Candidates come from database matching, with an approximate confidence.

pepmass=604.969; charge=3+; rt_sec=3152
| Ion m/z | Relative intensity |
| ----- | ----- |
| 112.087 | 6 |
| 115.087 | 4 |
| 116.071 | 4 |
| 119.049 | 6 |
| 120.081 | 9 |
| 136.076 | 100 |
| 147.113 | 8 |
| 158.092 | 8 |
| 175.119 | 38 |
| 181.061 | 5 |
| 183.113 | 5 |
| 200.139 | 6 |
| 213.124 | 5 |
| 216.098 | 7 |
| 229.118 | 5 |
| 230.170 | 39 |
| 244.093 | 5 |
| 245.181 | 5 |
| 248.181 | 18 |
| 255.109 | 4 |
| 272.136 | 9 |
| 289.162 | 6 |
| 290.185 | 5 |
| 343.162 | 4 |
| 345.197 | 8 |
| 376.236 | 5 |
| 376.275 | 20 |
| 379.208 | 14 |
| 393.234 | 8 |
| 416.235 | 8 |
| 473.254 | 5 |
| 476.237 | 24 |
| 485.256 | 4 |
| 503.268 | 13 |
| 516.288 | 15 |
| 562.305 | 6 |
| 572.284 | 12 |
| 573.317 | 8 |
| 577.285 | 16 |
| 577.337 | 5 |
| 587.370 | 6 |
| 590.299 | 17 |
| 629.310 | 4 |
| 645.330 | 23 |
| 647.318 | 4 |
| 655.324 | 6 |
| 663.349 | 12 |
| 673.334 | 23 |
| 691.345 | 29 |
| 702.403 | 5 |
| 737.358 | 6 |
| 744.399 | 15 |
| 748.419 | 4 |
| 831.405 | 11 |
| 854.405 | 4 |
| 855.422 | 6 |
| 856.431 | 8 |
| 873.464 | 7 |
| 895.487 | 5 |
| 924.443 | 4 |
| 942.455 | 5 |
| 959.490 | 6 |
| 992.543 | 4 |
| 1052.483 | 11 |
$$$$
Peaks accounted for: y1 +R (175.12) | y2 +N (289.16) | y4 +NL (516.29) | y5 +E (645.33) | y6 +V (744.40) | y8 +SQ (959.49) | b1 +[TMT6plex]-D (345.20) | b2 +A (416.24) | b3 +S (503.27) | b4 +S (590.30) | b5 +T (691.35) | b6 +Y (854.41) | y1-NH3 (158.09) | y2-NH3 (272.14) | y8-NH3 (942.46) | b3-H2O (485.26) | b4-H2O (572.28) | b5-H2O (673.33) | a4 (562.31) | a5 (663.35) | int(SQ) (216.10) | int(VE) (229.12) | int(EN) (244.09) | int(VEN) (343.16) | immonium R-NH3 (112.09) | immonium Y (136.08) | intact tag (230.17)
Top candidate: [TMT6plex]-DASSTYSQVENLNR [99%]
Mods: a TMT 6/10/11-plex tag on the N-terminus; Share of listed intensity explained: 60%; Cleavages seen: 11 of 13; Protein match: Leucine-rich repeat and WD repeat-containing protein 1 (LRWD1, Q9UFC0); Residues: 126-139; Taxon: Homo sapiens

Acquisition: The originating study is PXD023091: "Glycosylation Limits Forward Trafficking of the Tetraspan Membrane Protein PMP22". Species of origin: Homo sapiens. HEK293 cells transfected with myc-PMP22 variants; anti-myc co-IP from CHAPS lysates, chloroform/methanol precipitation, trypsin digestion, TMT 6-plex labelling; MudPIT LC-MS/MS on Q Exactive HF or Exploris 480, DDA HCD. Sample conditions: strain: HEK293; material: cell lysate; treatment: anti-myc co-immunoprecipitation (PMP22 bait); extract: anti-myc immunoprecipitate; method: TMT 6-plex, MudPIT LC-MS/MS. The protein sample was treated with trypsin for digestion. For these spectra the fragmentation method was HCD.